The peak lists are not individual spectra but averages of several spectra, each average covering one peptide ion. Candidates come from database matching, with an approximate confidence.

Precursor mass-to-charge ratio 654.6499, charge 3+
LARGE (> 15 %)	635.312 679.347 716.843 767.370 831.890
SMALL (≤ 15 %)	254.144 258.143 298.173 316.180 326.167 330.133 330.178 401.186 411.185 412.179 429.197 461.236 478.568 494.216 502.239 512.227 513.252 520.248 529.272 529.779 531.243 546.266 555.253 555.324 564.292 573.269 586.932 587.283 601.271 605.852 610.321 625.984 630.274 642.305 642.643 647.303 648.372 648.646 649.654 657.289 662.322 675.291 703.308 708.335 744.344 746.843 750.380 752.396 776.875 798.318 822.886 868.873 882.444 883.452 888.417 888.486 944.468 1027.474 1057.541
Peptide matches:
1. EGLETYPDIGHAAFGATGR (99%)
Mods: none; Formula: C86H128N24O29; Residues the ladder does not order: E1-G2, P7-D8, G10-H11, A13-F14, G15-R19
Interpreted peaks:
326.167  PDI internal
411.185  b4-H2O
429.197  b4
461.236  y5
512.227  b5-H2O
520.248  PDIGH internal
529.272  y11++
635.312  y13++
642.305  b12++
648.646  p-H2O+++
662.322  y7-NH3
675.291  b6-H2O
679.347  y7
708.335  y14-NH3++
716.843  y14++
750.380  y8
767.370  y15++
822.886  y16-H2O++
831.890  y16++
888.417  y17++
944.468  y10
1057.541  y11

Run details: The sample under study is from Zea mays. MS/MS fragmentation: CID.